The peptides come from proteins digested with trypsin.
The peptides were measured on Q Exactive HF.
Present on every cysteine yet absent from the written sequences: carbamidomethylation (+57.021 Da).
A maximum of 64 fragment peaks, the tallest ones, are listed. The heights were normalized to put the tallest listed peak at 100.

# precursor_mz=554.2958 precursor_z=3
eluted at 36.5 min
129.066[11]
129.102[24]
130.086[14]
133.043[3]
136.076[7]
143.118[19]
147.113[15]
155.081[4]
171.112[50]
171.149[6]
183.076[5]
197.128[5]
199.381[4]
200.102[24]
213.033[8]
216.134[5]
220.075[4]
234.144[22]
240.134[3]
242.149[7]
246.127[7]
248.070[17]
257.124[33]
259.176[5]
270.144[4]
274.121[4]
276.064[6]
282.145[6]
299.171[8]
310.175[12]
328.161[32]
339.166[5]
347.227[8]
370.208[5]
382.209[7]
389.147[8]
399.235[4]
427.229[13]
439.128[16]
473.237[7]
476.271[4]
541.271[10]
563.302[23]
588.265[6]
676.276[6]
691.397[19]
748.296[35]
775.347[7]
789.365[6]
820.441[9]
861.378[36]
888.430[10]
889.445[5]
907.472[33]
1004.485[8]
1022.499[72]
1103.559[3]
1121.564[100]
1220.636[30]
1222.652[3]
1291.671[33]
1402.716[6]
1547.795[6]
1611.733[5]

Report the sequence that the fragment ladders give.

Given a precursor m/z of 554.2958 and a charge of 3+, the neutral mass equals 1659.866 Da.

The y ions, taken from the C-terminus, build up from water plus a proton (19.018):
y1 147.113: +128.095 = K
y2 234.144: +87.031 = S
y3 347.227: +113.083 = L/I
y4 476.271: +129.044 = E
y5 563.302: +87.031 = S
y6 691.397: +128.095 = K
y7 820.441: +129.044 = E
y8 907.472: +87.031 = S
y9 1022.499: +115.027 = D
y10 1121.564: +99.065 = V
y11 1220.636: +99.072 = V
y12 1291.671: +71.035 = A
y 1547.795: +256.124 = a mass that would fit Q + Q
Step from the final y ion to the whole peptide (MH+): 113.08 = L/I

b series (read from the N-terminus; start 1.007, a proton):
b2 171.112: +170.105 = tentatively A + V, or G + L/I, order unknown
b3 242.149: +71.037 = A
b4 370.208: +128.059 = Q

Given the precursor mass, the b ion at 171.112 and the y ion at 1547.795 break bonds that are 57.03 apart: G

IGAQAVVDSEKSEISK matches; calculated mass 1659.868 Da. The steps do not tell L from I, so the letters chosen there are not shown by the ladders.

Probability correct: 0.99
Peak annotations: 147.113 [y1 +K], 234.144 [y2 +S], 347.227 [y3 +I], 476.271 [y4 +E], 563.302 [y5 +S], 691.397 [y6 +K], 820.441 [y7 +E], 907.472 [y8 +S], 1022.499 [y9 +D], 1121.564 [y10 +V], 1220.636 [y11 +V], 1291.671 [y12 +A], 1547.795 [y15 +GAQ], 171.112 [b2 +IG], 242.149 [b3 +A], 370.208 [b4 +Q], 129.102 [y1-H2O], 130.086 [y1-NH3], 216.134 [y2-H2O], 1004.485 [y9-H2O], 1103.559 [y10-H2O], 1402.716 [y13-NH3], 143.118 [a2], 129.066 [int GA], 200.102 [int AQ], 257.124 [int GAQ], 299.171 [int QAV], 328.161 [int GAQA]